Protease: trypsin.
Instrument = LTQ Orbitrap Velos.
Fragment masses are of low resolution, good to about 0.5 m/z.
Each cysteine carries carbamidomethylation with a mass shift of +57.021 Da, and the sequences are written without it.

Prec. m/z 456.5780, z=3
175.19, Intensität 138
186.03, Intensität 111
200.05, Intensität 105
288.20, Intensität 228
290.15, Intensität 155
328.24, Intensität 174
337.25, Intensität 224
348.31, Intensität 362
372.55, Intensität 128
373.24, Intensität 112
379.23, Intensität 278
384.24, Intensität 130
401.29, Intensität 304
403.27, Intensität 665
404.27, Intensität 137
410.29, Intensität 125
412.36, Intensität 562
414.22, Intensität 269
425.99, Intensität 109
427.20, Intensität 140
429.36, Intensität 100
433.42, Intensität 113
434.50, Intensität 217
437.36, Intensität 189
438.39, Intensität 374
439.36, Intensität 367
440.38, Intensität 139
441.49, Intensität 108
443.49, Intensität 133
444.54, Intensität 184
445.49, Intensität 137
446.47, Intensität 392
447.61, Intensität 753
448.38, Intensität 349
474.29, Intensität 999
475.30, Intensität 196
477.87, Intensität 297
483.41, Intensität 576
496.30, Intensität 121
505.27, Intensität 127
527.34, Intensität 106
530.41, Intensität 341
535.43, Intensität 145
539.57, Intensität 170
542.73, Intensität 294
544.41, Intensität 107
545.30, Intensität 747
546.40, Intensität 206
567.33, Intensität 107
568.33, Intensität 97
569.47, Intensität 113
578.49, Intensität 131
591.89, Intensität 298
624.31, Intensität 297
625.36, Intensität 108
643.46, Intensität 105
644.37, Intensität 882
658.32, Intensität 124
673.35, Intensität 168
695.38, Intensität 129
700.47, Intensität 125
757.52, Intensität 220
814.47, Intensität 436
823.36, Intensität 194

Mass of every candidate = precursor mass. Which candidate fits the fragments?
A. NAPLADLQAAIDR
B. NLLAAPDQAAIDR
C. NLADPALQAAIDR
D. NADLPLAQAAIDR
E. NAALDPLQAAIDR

D
The matched b and y ions number 11 for A, 12 for B, 13 for C, 16 for D and 11 for E.

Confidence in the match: 99%
Labelled peaks: 175.19 y1; 186.03 b2; 290.15 y2; 337.25 y6++; 348.31 b7++; 403.27 y3; 404.27 y3 13C; 412.36 b8++; 414.22 b4; 429.36 y8++; 447.61 b9++; 474.29 y4; 475.30 y4 13C; 477.87 y9++; 483.41 b10++; 527.34 y5-H2O; 545.30 y5; 546.40 y5 13C; 591.89 y11++; 624.31 b6; 625.36 b6 13C; 673.35 y6; 695.38 b7; 823.36 b8